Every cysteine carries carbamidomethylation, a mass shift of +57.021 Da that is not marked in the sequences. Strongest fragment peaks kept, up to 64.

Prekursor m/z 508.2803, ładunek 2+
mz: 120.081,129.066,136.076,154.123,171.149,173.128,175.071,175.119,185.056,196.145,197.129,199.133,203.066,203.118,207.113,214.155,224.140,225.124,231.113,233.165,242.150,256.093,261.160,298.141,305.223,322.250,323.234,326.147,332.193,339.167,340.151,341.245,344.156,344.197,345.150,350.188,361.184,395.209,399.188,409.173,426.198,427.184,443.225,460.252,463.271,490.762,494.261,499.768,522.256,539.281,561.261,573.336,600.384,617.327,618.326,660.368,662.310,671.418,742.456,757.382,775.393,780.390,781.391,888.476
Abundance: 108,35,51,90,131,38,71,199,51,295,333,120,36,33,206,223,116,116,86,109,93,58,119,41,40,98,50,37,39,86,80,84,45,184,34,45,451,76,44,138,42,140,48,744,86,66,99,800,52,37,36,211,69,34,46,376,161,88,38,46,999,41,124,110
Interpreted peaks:
175.119: y1 +R
600.384: y6
671.418: y7 +A
742.456: y8 +A
203.066: b2 +DS
185.056: b2-H2O
256.093: b3-H2O
175.071: a2
499.768: p-NH3(2+)
Proposed sequence: DSAAAAVAALR [confident, 99%]
Elemental formula: C42H74N14O15 | Theoretical neutral mass: 1014.5458 Da | Mass error: +0.2 ppm | Backbone bonds with an ion: 5 of 10 | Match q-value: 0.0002 | Protein: Cation-transporting P-type ATPase B (ctpB, P9WPT9) | Species: Mycobacterium tuberculosis | Neutral mass: 1014.546 Da
Likely co-fragmented peptide: QLDSIVGER, 2+, precursor 508.77. Ions: b2 242.150, y3 361.184, y4 460.252, y5 573.336, y6 660.368, y7 775.393, y8 888.476

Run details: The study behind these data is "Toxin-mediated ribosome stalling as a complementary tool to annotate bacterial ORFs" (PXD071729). The sample comes from Mycobacterium tuberculosis H37Rv. enzyme=trypsin. Recorded on Orbitrap Eclipse.